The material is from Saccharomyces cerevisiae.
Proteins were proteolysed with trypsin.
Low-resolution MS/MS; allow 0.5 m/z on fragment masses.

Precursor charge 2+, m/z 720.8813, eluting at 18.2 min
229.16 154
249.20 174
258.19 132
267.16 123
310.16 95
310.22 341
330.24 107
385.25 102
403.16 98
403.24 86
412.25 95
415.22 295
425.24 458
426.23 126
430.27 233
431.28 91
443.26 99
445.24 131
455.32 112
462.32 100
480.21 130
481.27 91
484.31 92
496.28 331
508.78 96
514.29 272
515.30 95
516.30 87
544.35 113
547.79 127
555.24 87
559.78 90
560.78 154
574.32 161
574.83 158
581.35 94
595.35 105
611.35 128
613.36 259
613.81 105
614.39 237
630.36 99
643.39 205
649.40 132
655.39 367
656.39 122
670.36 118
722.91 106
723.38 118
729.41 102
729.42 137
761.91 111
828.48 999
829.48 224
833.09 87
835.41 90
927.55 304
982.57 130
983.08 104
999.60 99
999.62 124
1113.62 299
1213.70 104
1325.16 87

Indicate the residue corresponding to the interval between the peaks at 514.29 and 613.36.
Subtraction gives 99.07, which matches the residue mass of valine (V) (99.07).

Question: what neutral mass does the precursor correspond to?
By the relation M = (m/z − 1.00728) × 2, M is 1439.748 Da.

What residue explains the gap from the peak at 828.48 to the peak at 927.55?
Difference 99.07, in line with valine (V) (residue mass 99.07).

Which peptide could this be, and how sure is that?
EVVDAVVDAIGPEK [near certain]

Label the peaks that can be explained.
y4 at 430.27; y6 at 614.39; y7 at 729.42; y8 at 828.48; y9 at 927.55; y11 at 1113.62; b2 at 229.16; b4 at 443.26; b5 at 514.29; b6 at 613.36; y2-H2O at 258.19; y4-H2O at 412.25; b3-H2O at 310.22; b4-H2O at 425.24; b5-H2O at 496.28; b6-H2O at 595.35; a4 at 415.22; b4-H2O M+1 at 426.23; y4 M+1 at 431.28; b5 M+1 at 515.30; y8 M+1 at 829.48

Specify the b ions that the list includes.
b2, b4, b5 and b6.

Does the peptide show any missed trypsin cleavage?
None were missed.

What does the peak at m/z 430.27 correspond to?
For m/z 430.27, the assignment is y4: the last 4 residues (GPEK), charge 1+.

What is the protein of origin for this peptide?
NADPH dehydrogenase 2 (OYE2, Q03558), residues 227 to 240.